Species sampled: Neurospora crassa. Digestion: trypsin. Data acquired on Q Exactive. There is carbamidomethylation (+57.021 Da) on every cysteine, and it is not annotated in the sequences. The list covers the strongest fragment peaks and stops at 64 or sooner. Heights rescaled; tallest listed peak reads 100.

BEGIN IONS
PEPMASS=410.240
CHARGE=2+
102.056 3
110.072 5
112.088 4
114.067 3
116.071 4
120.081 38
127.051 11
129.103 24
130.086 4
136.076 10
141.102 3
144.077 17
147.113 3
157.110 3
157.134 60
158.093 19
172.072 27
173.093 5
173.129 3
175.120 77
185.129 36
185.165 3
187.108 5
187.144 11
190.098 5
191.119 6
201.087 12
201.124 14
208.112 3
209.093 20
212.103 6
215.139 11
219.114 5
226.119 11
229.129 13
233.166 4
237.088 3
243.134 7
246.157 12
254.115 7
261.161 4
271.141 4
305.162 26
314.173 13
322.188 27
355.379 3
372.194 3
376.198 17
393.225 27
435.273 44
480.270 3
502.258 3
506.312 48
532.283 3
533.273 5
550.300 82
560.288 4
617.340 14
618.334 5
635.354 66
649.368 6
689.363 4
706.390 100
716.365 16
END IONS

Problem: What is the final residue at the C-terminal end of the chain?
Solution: Arginine, written R.

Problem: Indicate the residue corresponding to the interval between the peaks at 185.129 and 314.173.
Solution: The gap is 129.044, which matches glutamate (E), residue mass 129.043.

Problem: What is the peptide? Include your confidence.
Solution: IAELFAR
Assignment confidence: 99%

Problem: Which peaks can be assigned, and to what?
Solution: 175.12 is y1, 246.16 is y2, 393.23 is y3, 506.31 is y4, 635.35 is y5, 706.39 is y6, 185.13 is b2, 314.17 is b3, 157.11 is y1-H2O, 158.09 is y1-NH3, 229.13 is y2-NH3, 376.20 is y3-NH3, 617.34 is y5-H2O, 618.33 is y5-NH3, 689.36 is y6-NH3, 157.13 is a2, 173.09 is int(AE-CO), 191.12 is int(FA-CO), 201.09 is int(AE), 215.14 is int(EL-CO), 219.11 is int(FA), 233.17 is int(LF-CO), 243.13 is int(EL), 261.16 is int(LF), 102.06 is imm. E, 112.09 is imm. R-NH3, 120.08 is imm. F

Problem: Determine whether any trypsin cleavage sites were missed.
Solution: No missed sites.